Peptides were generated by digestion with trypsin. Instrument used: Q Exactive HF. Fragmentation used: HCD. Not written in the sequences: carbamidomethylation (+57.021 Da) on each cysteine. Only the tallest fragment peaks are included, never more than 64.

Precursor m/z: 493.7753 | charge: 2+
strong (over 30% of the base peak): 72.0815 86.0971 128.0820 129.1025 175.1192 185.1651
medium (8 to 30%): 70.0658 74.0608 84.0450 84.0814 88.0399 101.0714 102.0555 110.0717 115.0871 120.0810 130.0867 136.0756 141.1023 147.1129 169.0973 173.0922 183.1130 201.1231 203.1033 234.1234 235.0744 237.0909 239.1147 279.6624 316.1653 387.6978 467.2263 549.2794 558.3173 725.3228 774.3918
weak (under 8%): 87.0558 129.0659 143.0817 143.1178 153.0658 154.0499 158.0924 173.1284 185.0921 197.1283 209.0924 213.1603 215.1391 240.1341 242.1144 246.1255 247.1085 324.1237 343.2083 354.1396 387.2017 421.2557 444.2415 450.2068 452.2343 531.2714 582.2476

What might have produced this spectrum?
1. VISEHVFR [0.98]

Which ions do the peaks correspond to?
V immonium = 72.0815, E-H2O immonium = 84.0450, L/I immonium = 86.0971, E immonium = 102.0555, H immonium = 110.0717, F immonium = 120.0810, y1-NH3+ = 158.0924, y1+ = 175.1192, a2+ = 185.1651, b2+ = 213.1603, y4++ = 279.6624, int SEH = 354.1396, y6++ = 387.6978, y3+ = 421.2557, y7++ = 444.2415, int ISEH = 467.2263, y4+ = 558.3173, y6+ = 774.3918